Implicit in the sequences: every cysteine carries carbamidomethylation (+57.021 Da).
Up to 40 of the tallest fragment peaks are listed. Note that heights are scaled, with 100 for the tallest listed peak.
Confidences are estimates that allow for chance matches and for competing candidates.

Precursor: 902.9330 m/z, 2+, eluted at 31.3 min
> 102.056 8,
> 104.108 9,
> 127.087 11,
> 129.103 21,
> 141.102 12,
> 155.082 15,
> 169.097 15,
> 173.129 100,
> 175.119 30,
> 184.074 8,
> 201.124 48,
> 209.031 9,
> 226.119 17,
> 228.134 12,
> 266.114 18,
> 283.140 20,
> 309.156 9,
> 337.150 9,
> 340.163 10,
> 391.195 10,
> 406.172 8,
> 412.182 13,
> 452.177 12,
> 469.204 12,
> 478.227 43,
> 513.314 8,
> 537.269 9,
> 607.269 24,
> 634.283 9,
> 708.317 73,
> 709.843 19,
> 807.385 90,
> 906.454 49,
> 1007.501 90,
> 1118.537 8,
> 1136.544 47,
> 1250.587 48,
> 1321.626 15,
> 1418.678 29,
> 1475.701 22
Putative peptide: SLEGPANETVVTESSER (99%)
PTMs: none
Formula: C73H121N21O32
Intensity explained: 86%
Cleavages seen: 14 of 16
Peak assignments:
102.06 imm. E
127.09 internal GP-CO
141.10 internal PA-CO
155.08 internal GP
169.10 internal PA
173.13 a2
175.12 y1
201.12 b2
226.12 internal GPA
283.14 internal PAN
340.16 internal GPAN
391.20 y3
412.18 internal PANE
478.23 y4
537.27 b6-H2O
607.27 y5
708.32 y6
709.84 y13 2+
807.39 y7
906.45 y8
1007.50 y9
1118.54 y10-H2O
1136.54 y10
1250.59 y11
1321.63 y12
1418.68 y13
1475.70 y14

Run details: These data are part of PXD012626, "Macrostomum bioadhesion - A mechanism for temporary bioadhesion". Biological source: Macrostomum lignano. The sample: strain: DV1. The peptides come from proteins digested with trypsin. Acquisition details: instrument Q Exactive, fragmentation HCD.